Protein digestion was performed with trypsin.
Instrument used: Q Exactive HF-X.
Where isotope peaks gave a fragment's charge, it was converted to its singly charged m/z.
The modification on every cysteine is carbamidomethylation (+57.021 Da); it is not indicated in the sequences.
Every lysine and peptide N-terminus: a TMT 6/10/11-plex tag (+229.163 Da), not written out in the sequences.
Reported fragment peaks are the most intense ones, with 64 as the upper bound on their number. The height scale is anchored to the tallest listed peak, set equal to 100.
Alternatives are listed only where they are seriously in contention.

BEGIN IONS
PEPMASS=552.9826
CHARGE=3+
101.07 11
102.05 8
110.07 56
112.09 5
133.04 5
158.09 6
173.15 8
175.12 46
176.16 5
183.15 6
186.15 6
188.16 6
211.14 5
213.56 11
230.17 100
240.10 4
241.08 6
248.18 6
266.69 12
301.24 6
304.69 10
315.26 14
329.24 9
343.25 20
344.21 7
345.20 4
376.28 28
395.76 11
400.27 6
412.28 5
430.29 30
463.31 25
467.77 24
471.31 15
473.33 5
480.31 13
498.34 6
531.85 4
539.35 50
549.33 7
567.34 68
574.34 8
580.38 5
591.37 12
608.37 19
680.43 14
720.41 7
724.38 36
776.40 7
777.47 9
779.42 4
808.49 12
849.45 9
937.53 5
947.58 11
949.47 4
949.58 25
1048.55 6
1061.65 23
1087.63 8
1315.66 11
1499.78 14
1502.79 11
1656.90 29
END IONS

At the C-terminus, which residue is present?
K, that is, lysine.

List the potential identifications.
ISHLQEEQSK (very high, 99%)

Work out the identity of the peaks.
y1 376.28 | y2 463.31 | y3 591.37 | y4 720.41 | y5 849.45 | b1 343.25 | b2 430.29 | b3 567.34 | b4 680.43 | b5 808.49 | b6 937.53 | y3-NH3 574.34 | b2-H2O 412.28 | b3-H2O 549.33 | b7-H2O 1048.55 | a1 315.26 | a3 539.35 | immonium Q 101.07 | immonium E 102.05 | immonium H 110.07 | cleaved tag 230.17

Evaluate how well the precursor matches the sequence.
The deviation from the calculated m/z of 552.9822 is +0.7 ppm.